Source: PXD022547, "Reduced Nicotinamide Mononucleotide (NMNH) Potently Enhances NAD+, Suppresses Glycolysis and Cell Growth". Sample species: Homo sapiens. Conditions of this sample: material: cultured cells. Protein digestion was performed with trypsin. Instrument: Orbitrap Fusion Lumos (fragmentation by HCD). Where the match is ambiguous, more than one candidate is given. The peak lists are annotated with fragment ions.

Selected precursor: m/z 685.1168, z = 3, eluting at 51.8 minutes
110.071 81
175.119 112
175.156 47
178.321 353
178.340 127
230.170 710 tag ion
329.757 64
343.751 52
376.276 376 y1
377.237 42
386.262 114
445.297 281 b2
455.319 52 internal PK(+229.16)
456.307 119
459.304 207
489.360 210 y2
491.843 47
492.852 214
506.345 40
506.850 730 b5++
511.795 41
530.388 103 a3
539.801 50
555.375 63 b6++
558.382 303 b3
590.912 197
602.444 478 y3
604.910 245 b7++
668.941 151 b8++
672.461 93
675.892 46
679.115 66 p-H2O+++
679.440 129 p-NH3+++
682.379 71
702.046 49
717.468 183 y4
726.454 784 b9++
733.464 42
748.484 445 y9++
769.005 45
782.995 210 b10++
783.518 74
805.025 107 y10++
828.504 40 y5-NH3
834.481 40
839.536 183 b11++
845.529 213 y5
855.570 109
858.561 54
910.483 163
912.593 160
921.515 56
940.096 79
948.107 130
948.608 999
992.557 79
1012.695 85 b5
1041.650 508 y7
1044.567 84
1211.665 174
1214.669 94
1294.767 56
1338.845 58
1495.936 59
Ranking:
- SK(+229.16)LPK(+229.16)PVQDLIK(+229.16) | 0.99
PTMs: a TMT 6/10/11-plex tag on K2, a TMT 6/10/11-plex tag on K5 and a TMT 6/10/11-plex tag on K12; Chemical formula: C87[13C]12H172N19[15N]3O23; Calculated monoisotopic mass: 2052.3279 Da; Mass error: +0.3 ppm; Bonds covered: 9 of 11; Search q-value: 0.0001; Organism: Homo sapiens; Observed mass: 2052.329 Da; Residues the ladder does not order: S1-K2, P4-K5